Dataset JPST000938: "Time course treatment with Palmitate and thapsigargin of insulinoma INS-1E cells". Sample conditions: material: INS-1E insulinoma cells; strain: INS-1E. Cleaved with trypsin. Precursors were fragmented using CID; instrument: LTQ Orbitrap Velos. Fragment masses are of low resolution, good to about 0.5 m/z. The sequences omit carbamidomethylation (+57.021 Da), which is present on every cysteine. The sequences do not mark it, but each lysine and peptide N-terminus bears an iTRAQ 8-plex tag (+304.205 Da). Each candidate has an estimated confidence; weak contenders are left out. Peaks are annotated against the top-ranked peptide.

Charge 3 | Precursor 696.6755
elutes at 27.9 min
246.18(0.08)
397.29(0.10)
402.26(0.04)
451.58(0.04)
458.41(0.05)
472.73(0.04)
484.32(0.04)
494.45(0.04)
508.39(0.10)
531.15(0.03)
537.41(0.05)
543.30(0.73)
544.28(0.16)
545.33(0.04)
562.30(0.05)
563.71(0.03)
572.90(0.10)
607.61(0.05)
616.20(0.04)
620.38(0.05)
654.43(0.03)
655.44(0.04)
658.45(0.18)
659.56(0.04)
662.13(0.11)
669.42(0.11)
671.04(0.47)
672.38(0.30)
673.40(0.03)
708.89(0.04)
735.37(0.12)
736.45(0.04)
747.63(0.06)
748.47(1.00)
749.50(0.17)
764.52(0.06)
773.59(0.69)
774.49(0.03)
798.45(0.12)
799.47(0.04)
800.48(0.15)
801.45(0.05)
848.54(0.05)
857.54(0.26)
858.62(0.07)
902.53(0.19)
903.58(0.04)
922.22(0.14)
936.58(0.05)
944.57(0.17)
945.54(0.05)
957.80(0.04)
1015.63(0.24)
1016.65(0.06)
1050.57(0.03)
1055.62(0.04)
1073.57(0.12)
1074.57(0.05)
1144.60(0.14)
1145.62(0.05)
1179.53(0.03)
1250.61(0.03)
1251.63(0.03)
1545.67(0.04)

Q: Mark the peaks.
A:
- 246.18: y(2)
- 472.73: y(9) 2+
- 508.39: b(8) 2+
- 537.41: y(10) 2+
- 543.30: y(5)
- 544.28: y(5) isotope
- 562.30: b(3)
- 572.90: b(9) 2+
- 654.43: y(6)-H2O
- 655.44: y(6)-NH3
- 662.13: y(13)-H2O 2+
- 671.04: y(13) 2+
- 672.38: y(6)
- 673.40: y(6) isotope
- 708.89: b(12) 2+
- 735.37: y(14) 2+
- 748.47: b(5)
- 749.50: b(5) isotope
- 773.59: b(13) 2+
- 800.48: y(7)
- 801.45: y(7) isotope
- 848.54: b(15)-H2O 2+
- 857.54: y(8)
- 858.62: y(8) isotope
- 902.53: b(7)
- 903.58: b(7) isotope
- 922.22: b(16) 2+
- 944.57: y(9)
- 945.54: y(9) isotope
- 1015.63: b(8)
- 1016.65: b(8) isotope
- 1055.62: y(10)-H2O
- 1073.57: y(10)
- 1074.57: y(10) isotope
- 1144.60: b(9)
- 1145.62: b(9) isotope
- 1545.67: b(13)

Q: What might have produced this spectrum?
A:
* GAEGEPGIESGQEPAEAR (99%)

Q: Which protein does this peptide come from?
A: Next to BRCA1 gene 1 protein (Nbr1, Q501R9, Rattus norvegicus), residues 781 to 798.

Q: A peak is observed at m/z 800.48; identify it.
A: You are looking at y(7) at m/z 800.48, which corresponds to the last 7 residues (QEPAEAR), charge 1+.

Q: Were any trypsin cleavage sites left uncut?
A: No missed sites.